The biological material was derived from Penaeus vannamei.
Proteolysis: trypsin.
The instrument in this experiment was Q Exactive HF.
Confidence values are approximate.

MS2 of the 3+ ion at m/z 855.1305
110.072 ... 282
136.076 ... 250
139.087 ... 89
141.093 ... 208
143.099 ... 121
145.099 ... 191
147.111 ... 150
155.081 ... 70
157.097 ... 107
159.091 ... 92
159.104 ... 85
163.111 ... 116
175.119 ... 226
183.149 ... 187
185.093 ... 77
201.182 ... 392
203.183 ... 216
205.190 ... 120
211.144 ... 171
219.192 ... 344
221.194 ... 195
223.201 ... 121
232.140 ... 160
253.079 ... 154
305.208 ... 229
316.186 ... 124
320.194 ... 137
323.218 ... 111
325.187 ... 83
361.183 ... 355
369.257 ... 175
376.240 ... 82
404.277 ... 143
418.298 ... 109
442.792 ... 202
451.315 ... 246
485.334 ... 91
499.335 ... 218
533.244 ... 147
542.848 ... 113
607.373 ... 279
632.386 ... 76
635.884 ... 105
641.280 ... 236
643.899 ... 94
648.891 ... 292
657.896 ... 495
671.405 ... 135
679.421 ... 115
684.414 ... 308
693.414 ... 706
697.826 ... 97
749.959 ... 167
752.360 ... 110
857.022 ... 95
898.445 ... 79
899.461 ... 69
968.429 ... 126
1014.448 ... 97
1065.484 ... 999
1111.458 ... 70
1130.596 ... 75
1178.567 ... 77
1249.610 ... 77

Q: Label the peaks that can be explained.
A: y1 175.119 | y2 232.140 | y3 361.183 | y6 752.360 | y8 968.429 | y9 1065.484 | y9 2+ 533.244 | y10 1178.567 | y11 1249.610 | b1 2+ 369.257 | b2 2+ 442.792 | b3 2+ 499.335 | b4 2+ 542.848 | b5 2+ 607.373 | b6 2+ 657.896 | b7 2+ 693.414 | b8 2+ 749.959 | b6-H2O 2+ 648.891 | b7-H2O 2+ 684.414 | internal-PS-CO 157.097 | internal-IP-CO 183.149 | internal-PS 185.093 | internal-IP 211.144 | Imm-Y 136.076

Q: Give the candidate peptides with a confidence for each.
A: (+304.21)-K(+304.21)FLSETAIPSEYIDEGR
Confidence: 0.99

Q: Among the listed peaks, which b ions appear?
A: b1, b2, b3, b4, b5, b6, b7 and b8.

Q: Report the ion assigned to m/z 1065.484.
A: The peak at m/z 1065.484 is assigned to y9, which represents the last 9 residues (PSEYIDEGR), charge 1+.

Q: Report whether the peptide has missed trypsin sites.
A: After K1; 1 in total.